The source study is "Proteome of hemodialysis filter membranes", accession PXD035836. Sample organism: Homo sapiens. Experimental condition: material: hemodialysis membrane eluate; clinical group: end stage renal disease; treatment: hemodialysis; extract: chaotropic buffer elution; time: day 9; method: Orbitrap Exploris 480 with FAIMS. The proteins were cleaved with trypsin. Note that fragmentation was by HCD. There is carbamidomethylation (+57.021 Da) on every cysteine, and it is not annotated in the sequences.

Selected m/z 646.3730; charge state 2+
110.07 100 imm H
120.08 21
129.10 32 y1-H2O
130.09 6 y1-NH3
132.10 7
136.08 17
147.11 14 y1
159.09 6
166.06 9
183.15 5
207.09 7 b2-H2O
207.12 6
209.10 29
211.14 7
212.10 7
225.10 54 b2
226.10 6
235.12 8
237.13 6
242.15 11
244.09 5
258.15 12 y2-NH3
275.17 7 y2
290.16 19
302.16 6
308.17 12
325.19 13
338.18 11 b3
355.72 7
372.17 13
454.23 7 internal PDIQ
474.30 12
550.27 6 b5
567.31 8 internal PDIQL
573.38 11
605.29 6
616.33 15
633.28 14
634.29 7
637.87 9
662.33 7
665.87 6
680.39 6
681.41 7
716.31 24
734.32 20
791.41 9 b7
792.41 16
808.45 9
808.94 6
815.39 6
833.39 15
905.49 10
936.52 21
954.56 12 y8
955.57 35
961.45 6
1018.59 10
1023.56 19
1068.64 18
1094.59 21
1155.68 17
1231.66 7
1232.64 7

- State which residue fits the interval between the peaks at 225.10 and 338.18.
  With a residue mass of 113.08, leucine or isoleucine (L/I) matches the gap of 113.08.

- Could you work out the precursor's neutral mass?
  The neutral mass is 1290.731 Da, from (m/z − 1.00728) × 2.

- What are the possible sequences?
  HSLPDIQLLQK (confidence 99%)
Probably co-isolated: NPLVWVHASPEHVVVTR (3+, m/z 647.36): b2 (212.10) | b3 (325.19) | y4 (474.30) | y5 (573.38) | y8 (936.52) | y9 (1023.56) | y10 (1094.59) | y11 (1231.66)